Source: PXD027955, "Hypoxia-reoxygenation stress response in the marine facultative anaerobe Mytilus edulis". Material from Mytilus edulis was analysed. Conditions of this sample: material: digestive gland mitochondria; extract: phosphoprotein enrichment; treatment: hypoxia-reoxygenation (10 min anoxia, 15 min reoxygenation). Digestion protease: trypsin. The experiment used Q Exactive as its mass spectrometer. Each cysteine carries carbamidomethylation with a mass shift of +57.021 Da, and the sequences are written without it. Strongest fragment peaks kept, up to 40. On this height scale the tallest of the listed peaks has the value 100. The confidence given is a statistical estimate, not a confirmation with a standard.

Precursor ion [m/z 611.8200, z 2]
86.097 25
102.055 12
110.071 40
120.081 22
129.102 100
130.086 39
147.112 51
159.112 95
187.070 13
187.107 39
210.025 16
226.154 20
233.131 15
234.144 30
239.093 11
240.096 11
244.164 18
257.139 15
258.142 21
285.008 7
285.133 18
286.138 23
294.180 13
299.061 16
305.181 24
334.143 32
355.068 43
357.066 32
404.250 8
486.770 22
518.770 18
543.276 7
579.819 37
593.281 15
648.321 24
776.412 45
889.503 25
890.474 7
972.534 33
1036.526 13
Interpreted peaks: 147.112 = y1 +K | 234.144 = y2 +S | 305.181 = y3 +A | 404.250 = y4 +V | 648.321 = y6 +DE | 776.412 = y7 +K | 889.503 = y8 +I | 1036.526 = y9 +M(+15.99) | 518.770 = y9 2+ | 187.107 = b2 +SV | 334.143 = b3 +M(+15.99) | 129.102 = y1-H2O | 130.086 = y1-NH3 | 258.142 = y5-H2O 2+ | 972.534 = y9-CH4SO | 486.770 = y9-CH4SO 2+ | 159.112 = a2 | 579.819 = precursor-CH4SO 2+ | 86.097 = L/I immonium | 102.055 = E immonium
Proposed peptide: SVM(+15.99)IKDEVASK
P(correct): 0.99
Mods: oxidation on M3; Theoretical neutral mass: 1221.6275 Da; Matched intensity: 66%; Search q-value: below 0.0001; Order not shown by the fragments: S1-V2, D6-E7